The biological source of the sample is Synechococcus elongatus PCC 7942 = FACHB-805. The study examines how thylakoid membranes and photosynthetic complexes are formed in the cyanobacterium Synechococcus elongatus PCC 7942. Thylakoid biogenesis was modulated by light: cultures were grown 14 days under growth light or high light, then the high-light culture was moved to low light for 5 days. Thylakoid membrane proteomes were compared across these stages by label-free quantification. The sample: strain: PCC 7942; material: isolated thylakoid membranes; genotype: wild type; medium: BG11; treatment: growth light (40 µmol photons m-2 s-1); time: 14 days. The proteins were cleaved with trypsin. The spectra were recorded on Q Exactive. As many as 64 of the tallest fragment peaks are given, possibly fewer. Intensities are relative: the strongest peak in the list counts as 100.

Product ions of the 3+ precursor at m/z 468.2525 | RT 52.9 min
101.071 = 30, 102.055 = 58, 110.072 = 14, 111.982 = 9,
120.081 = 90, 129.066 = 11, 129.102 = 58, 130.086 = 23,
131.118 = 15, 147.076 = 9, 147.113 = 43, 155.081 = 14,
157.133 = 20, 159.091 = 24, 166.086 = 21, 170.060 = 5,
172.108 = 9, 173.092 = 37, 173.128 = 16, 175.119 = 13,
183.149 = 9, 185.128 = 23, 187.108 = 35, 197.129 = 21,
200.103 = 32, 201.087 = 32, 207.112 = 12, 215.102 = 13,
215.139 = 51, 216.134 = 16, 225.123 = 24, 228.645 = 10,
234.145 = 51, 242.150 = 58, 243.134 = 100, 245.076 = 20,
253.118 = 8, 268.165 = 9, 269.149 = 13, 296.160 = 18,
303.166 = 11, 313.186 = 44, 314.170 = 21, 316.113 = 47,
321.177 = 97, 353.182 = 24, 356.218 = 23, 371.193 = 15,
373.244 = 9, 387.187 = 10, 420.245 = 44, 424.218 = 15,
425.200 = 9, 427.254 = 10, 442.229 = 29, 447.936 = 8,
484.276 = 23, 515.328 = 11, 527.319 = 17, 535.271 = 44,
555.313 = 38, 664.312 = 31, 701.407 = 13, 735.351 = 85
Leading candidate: LEIQAIAEDVSSK
Certainty: confident
Formula: C60H103N15O23 | Calculated monoisotopic mass: 1401.7351 Da | Mass error: +0.4 ppm | Protein match: Cytochrome b6 (petB, Q54711) | Position in protein: 12-24 | Species: Synechococcus elongatus | Neutral mass: 1401.736 Da | Residues whose order the peaks leave open: L1-E2
Peak assignments: 101.07 (Q immonium) | 102.06 (E immonium) | 129.10 (y(1)-H2O) | 130.09 (y(1)-NH3) | 147.11 (y(1)) | 157.13 (AI-CO internal) | 172.11 (QA-CO internal) | 173.09 (AE-CO internal) | 185.13 (AI internal) | 187.11 (VS internal) | 200.10 (QA internal) | 201.09 (AE internal) | 215.10 (DV internal) | 215.14 (a(2)) | 216.13 (y(2)-H2O) | 225.12 (b(2)-H2O) | 234.15 (y(2)) | 242.15 (IQ internal) | 243.13 (b(2)) | 245.08 (ED internal) | 296.16 (IAE-H2O internal) | 303.17 (y(3)-H2O) | 313.19 (IQA internal) | 314.17 (IAE internal) | 316.11 (AED internal) | 321.18 (y(3)) | 353.18 (EIQ-H2O internal) | 356.22 (b(3)) | 371.19 (EIQ internal) | 420.25 (y(4)) | 442.23 (EIQA internal) | 484.28 (b(4)) | 527.32 (a(5)) | 535.27 (y(5)) | 555.31 (b(5)) | 664.31 (y(6)) | 735.35 (y(7))